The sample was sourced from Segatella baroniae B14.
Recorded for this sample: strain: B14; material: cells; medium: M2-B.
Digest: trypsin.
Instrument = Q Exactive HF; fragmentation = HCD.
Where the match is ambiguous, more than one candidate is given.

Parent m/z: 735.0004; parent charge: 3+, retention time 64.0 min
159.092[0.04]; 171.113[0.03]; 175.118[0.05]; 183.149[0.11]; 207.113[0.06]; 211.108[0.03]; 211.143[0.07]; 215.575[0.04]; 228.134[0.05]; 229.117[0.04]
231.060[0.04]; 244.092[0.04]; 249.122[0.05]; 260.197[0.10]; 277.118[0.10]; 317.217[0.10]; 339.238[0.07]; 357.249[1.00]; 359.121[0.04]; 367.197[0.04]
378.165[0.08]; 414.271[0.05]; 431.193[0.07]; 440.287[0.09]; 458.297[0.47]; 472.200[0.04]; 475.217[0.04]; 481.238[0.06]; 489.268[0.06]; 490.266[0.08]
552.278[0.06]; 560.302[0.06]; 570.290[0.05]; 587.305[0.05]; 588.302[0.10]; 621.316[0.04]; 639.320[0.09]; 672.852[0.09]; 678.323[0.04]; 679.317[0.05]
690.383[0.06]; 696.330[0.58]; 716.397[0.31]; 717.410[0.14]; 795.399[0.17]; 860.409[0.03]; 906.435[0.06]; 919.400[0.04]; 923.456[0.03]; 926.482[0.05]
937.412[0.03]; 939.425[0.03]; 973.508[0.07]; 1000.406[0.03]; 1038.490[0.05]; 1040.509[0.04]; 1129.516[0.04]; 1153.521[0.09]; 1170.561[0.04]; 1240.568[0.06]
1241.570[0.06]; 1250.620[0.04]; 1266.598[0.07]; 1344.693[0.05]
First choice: AYDNSTWVLDDQVGSANGYK - 99%
PTMs: none
Molecular formula: C96H139N25O35
Monoisotopic mass: 2201.9865 Da
Error: -3.3 ppm
Bond coverage: 10 of 19
Protein match: TonB-dependent outer membrane receptor (PBR_0340, D8DXZ1)
Residues: 410-429
Order taken from the database: A1-V8, G18-K20
Fragment ions: [(159.09, "imm(W)"), (207.11, "a2"), (359.12, "internal DDQ"), (367.20, "y3"), (481.24, "y4"), (552.28, "y5"), (639.32, "y6"), (678.32, "y7-18"), (679.32, "y7-17"), (696.33, "y7"), (795.40, "y8"), (906.44, "y9-17"), (919.40, "b8-18"), (923.46, "y9"), (937.41, "b8"), (1038.49, "y10"), (1153.52, "y11"), (1266.60, "y12")]